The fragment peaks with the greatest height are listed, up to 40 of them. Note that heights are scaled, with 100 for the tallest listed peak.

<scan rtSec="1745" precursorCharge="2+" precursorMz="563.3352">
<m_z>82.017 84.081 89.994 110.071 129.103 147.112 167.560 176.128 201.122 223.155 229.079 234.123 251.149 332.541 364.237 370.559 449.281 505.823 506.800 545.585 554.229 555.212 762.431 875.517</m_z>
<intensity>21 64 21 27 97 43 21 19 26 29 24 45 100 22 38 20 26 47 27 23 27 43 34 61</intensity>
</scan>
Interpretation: LHLASLKESK (very likely, 90%)
Formula: C50H88N14O15 | Theoretical neutral mass: 1124.6554 Da | Error: +0.4 ppm | Share of listed intensity explained: 57% | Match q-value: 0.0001 | From protein: Enoyl-CoA hydratase/3-hydroxyacyl-CoA dehydrogenase (BATR1942_14340, A0ABM5M0Z0) | Species: Bacillus atrophaeus | Precursor neutral mass: 1124.656 Da | Order not fixed by the main ion series: A4-S9
Annotation:
- 84.08: imm(K-NH3)
- 110.07: imm(H)
- 129.10: y1-H2O
- 147.11: y1
- 223.16: a2
- 251.15: b2
- 364.24: b3
- 506.80: y9 2+
- 762.43: y7
- 875.52: y8

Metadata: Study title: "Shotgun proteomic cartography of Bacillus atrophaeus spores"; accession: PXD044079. Sample: Bacillus atrophaeus ATCC 9372. Experimental condition: strain: ATCC 9372; material: spores; extract: SDS-PAGE single band, trypsin digest. enzyme=trypsin. Measurements were performed with Q Exactive HF as the instrument.